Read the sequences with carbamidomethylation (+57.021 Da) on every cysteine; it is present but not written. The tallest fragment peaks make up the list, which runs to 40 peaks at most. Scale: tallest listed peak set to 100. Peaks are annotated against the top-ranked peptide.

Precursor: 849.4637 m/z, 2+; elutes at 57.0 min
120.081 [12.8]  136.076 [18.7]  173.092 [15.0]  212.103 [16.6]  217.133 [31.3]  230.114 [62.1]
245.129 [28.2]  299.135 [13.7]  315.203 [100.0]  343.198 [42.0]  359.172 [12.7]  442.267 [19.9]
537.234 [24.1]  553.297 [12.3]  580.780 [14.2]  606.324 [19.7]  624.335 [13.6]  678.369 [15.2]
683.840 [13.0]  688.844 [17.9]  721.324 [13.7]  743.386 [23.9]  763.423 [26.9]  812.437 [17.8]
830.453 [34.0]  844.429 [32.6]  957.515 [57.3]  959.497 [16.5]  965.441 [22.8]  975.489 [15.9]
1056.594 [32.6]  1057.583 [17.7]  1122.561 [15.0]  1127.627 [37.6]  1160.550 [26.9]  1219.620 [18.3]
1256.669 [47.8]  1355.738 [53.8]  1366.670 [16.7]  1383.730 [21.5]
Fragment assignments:
Imm-F	120.08
b2	173.09
b3-H2O	212.10
internal-FP-CO	217.13
b3	230.11
internal-FP	245.13
y3	315.20
b4	343.20
b5	442.27
b6-H2O	553.30
y6	606.32
b7-H2O	624.34
y13++	678.37
y7	743.39
y15++	763.42
y8	844.43
y9	957.52
y10	1056.59
y11	1127.63
y12	1256.67
y13	1355.74
b14	1383.73
Sequences that fit:
#1 TAGIVEAVLTHSGFPAK 0.99
Modifications: none; Calculated monoisotopic mass: 1696.9148 Da; Intensity explained: 69%; Bond coverage: 11 of 16; Organism: Homo sapiens; Stretches of unproven order: T1-A2, S12-F14, P15-K17

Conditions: The sample was obtained from Homo sapiens. The spectra were recorded with HCD fragmentation.